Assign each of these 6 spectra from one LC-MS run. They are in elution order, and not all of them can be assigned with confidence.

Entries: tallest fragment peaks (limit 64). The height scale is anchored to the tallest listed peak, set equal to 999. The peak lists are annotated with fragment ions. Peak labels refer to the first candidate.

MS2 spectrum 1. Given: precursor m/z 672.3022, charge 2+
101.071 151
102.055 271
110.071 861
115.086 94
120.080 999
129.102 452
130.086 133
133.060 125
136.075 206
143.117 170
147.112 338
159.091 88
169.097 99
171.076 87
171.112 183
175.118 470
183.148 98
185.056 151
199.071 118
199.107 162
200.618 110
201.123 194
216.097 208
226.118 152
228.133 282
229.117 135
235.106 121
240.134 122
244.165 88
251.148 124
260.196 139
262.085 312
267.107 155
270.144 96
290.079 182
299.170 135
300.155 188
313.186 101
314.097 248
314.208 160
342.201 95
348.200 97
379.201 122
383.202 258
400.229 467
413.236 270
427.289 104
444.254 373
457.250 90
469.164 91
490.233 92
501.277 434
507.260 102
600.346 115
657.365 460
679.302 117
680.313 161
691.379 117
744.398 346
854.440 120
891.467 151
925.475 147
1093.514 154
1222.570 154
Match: unidentified

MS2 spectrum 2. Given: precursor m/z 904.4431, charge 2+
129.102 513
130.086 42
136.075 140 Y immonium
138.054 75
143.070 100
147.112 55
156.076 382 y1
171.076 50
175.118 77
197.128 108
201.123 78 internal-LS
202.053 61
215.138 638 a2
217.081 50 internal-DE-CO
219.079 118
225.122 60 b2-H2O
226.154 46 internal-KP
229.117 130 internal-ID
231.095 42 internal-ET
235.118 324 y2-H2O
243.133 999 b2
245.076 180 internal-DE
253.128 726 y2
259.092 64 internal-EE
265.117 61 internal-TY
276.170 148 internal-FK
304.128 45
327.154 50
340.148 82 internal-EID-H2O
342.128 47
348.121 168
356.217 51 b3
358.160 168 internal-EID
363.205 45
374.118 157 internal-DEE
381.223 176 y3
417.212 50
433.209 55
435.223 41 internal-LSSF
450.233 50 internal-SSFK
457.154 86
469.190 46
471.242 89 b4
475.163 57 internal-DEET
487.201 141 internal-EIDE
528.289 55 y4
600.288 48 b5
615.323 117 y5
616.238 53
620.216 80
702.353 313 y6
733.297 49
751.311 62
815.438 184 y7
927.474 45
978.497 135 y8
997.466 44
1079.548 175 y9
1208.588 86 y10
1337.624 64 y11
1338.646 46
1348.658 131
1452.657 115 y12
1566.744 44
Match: LEIDEETYLSSFKPH
Assignment confidence: very high
Runners-up: none found
Theoretical neutral mass: 1806.8676 Da; Protein's organism: Homo sapiens; Cleavage: one end was not made by the enzyme

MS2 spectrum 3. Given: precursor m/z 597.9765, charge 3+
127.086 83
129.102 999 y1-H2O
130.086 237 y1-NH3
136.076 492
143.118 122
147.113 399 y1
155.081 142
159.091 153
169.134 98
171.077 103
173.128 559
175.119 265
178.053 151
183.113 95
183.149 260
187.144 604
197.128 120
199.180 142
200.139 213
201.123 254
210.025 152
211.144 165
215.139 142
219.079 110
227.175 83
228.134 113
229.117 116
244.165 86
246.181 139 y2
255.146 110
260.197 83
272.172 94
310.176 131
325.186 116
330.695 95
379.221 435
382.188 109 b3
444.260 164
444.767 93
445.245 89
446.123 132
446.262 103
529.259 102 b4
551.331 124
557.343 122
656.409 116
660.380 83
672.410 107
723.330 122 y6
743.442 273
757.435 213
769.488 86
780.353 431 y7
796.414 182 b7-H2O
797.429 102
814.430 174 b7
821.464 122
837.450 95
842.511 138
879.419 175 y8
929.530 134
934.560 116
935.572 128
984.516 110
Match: MLHFLTAVVGSTC[Propionamide]DVK
Assignment confidence: moderate
Runners-up: none found

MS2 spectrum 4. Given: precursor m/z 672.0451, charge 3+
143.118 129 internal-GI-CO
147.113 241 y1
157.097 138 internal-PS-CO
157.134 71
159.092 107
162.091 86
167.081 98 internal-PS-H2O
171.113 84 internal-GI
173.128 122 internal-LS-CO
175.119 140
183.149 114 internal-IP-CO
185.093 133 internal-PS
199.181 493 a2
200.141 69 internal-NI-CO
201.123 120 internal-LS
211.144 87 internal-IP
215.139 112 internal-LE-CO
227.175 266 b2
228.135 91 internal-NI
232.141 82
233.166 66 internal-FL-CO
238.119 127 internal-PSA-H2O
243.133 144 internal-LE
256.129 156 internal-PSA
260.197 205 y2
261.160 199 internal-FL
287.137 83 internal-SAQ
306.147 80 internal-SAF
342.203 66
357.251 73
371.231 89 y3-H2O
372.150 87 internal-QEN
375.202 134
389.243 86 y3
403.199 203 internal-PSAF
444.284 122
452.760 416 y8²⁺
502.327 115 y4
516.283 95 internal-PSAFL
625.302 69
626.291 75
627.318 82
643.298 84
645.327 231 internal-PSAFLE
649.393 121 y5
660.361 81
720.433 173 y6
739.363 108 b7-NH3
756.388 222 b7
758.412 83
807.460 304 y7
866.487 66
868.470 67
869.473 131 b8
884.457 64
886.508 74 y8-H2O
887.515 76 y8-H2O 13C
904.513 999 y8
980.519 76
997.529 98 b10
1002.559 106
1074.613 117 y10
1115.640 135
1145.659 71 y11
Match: LLSAQENIAGIPSAFLELK
Assignment confidence: very high
Runners-up: none found
Theoretical neutral mass: 2013.1146 Da; Protein's organism: Homo sapiens; Cleavage: one end was not made by the enzyme

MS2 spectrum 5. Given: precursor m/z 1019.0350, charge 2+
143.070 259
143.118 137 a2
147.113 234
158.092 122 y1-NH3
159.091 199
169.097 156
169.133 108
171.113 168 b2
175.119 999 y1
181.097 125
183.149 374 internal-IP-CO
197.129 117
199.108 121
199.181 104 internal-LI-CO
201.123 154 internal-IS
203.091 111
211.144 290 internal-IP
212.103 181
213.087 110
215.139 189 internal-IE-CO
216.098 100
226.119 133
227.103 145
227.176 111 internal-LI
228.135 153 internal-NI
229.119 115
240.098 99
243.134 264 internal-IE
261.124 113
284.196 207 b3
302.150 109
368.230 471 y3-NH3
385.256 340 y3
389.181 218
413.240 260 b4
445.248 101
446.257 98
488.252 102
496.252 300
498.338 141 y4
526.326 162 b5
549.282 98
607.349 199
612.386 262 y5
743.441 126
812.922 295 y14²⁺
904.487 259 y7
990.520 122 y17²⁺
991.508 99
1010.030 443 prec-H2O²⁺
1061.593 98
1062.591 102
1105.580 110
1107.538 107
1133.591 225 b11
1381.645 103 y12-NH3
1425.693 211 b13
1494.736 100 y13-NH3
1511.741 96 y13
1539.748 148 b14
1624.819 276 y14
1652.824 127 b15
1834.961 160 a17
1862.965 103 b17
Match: GLIEIISNAAEYENIPIR, carrying a sodium ion in place of a proton (+21.982 Da) at an undetermined site
Assignment confidence: high
Runners-up: none found
Protein's organism: Homo sapiens

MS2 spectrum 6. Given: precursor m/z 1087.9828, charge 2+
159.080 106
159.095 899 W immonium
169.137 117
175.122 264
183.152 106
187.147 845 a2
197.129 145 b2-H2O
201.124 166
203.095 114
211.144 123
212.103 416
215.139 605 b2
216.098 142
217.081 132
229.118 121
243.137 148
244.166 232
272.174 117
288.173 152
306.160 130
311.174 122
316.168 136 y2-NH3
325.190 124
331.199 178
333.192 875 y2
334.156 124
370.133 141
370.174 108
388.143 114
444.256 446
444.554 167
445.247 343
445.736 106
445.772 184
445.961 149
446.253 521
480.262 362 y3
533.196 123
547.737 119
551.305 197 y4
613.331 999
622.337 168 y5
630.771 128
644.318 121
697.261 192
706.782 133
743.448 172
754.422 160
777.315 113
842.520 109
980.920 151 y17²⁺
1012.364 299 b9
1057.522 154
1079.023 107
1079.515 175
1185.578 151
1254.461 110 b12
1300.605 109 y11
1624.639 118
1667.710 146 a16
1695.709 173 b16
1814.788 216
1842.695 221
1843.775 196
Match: TLTDEDEADQGGWLAAFWK with a sodium ion in place of a proton (+21.982 Da) (unlocalised)
Assignment confidence: low
Runners-up: none found

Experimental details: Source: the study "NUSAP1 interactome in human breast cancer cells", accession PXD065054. Sample organism: Homo sapiens. Experimental condition: strain: MDA-MB-231; material: cell lysate; genotype: stable Flag-NUSAP1 expression; health: triple-negative breast cancer; treatment: MG132; dose: 10 µM; time: 6 h; extract: anti-Flag immunoprecipitation. The protein sample was treated with trypsin for digestion. The mass spectrometer used was Q Exactive HF, with HCD as the fragmentation method.